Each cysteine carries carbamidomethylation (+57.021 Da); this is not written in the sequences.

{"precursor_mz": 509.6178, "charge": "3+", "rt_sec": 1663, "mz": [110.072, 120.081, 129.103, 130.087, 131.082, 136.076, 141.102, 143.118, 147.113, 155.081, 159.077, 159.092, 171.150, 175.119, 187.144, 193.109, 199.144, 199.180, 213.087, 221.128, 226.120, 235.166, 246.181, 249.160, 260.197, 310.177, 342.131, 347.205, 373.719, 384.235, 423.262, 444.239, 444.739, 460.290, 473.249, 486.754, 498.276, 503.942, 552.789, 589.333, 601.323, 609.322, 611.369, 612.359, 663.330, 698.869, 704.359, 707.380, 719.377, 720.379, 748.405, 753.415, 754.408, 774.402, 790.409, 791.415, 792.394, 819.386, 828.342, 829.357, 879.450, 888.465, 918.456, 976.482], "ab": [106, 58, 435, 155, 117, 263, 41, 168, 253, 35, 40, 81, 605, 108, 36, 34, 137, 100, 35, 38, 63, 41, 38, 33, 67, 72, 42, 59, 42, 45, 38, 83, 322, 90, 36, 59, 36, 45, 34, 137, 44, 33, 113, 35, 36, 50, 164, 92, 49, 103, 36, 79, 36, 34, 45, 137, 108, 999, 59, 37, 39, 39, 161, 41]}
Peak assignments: 147.11 -> y1 +K, 310.18 -> y2 +Y, 423.26 -> y3 +L, 753.42 -> y6 +SDK, 707.38 -> y11++, 384.24 -> b3 +LNR, 249.16 -> b4++ +I, 611.37 -> b5 +N, 976.48 -> b8 +YSD, 552.79 -> b9++ +K, 129.10 -> y1-H2O, 130.09 -> y1-NH3, 698.87 -> y11-NH3++, 503.94 -> p-NH3+++, 136.08 -> imm Y
Putative peptide: LNRINYSDKLYK (very high, 99%)
Protein: Nebulin (Neb, A0A571BF58)

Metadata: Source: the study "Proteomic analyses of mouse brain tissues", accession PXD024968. The biological material was derived from Mus musculus. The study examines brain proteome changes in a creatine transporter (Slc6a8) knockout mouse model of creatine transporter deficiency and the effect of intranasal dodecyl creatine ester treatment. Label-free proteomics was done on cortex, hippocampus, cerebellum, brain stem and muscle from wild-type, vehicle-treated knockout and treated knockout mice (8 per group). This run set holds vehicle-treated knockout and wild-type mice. The peptides result from digestion with trypsin. MS2 spectra: HCD, acquired on Q Exactive HF.